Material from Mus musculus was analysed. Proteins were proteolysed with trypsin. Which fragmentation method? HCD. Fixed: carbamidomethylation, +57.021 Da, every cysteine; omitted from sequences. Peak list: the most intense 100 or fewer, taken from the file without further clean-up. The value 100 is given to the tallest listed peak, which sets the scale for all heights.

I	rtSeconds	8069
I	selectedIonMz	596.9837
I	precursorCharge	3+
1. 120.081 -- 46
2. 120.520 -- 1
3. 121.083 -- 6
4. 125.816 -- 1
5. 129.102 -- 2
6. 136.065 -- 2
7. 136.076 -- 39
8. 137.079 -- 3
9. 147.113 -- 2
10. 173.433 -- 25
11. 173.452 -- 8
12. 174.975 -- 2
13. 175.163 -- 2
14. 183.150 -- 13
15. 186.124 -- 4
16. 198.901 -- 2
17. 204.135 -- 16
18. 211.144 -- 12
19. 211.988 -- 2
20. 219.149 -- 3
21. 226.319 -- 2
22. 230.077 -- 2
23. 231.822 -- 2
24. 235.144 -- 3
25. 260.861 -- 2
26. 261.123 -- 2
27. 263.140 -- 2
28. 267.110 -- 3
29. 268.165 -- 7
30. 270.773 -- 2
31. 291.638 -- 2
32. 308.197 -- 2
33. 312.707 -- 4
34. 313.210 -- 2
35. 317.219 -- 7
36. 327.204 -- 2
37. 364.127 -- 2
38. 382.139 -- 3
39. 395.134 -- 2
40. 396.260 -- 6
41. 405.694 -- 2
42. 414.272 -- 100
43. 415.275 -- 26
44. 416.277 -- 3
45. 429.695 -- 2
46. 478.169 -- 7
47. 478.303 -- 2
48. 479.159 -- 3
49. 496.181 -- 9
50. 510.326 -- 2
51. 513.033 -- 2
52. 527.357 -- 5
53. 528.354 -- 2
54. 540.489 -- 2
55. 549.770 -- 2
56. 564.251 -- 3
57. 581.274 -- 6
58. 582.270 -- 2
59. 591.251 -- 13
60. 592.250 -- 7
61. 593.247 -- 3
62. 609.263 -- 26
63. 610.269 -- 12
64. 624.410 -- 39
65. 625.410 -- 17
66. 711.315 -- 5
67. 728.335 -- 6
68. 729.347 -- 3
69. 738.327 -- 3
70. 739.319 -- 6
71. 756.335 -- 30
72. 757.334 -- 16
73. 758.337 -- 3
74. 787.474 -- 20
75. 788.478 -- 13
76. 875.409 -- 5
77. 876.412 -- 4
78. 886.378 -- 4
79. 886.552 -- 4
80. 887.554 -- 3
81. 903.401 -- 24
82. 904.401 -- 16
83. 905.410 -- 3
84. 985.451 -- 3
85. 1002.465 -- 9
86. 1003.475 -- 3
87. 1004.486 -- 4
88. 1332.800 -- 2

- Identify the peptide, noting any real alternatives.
  EHDNLFFVYPIPLGK 0.99

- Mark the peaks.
  * 147.113 = y1
* 204.135 = y2
* 317.219 = y3
* 414.272 = y4
* 527.357 = y5
* 624.410 = y6
* 312.707 = y6 2+
* 787.474 = y7
* 886.552 = y8
* 267.110 = b2
* 382.139 = b3
* 496.181 = b4
* 609.263 = b5
* 756.335 = b6
* 903.401 = b7
* 1002.465 = b8
* 129.102 = y1-H2O
* 186.124 = y2-H2O
* 396.260 = y4-H2O
* 510.326 = y5-NH3
* 364.127 = b3-H2O
* 478.169 = b4-H2O
* 479.159 = b4-NH3
* 591.251 = b5-H2O
* 738.327 = b6-H2O
* 886.378 = b7-NH3
* 985.451 = b8-NH3
* 581.274 = a5
* 728.335 = a6
* 875.409 = a7
* 183.150 = int. PI-CO
* 211.144 = int. PI
* 230.077 = int. DN
* 235.144 = int. VY-CO
* 261.123 = int. YP
* 263.140 = int. VY
* 268.165 = int. PLG
* 308.197 = int. PIP
* 478.303 = int. PIPLG
* 120.081 = imm(F)
* 136.076 = imm(Y)
* 121.083 = imm(F) isotope
* 137.079 = imm(Y) isotope
* 313.210 = y6 2+ isotope
* 415.275 = y4 isotope
* 416.277 = y4 2nd isotope
* 592.250 = b5-H2O isotope
* 610.269 = b5 isotope
* 625.410 = y6 isotope
* 757.334 = b6 isotope
* 758.337 = b6 2nd isotope
* 788.478 = y7 isotope
* 876.412 = a7 isotope
* 887.554 = y8 isotope
* 904.401 = b7 isotope
* 905.410 = b7 2nd isotope
* 1003.475 = b8 isotope

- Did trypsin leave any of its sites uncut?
  None present.

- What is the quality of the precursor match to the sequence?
  The computed m/z is 596.9822; the error is therefore +2.6 ppm.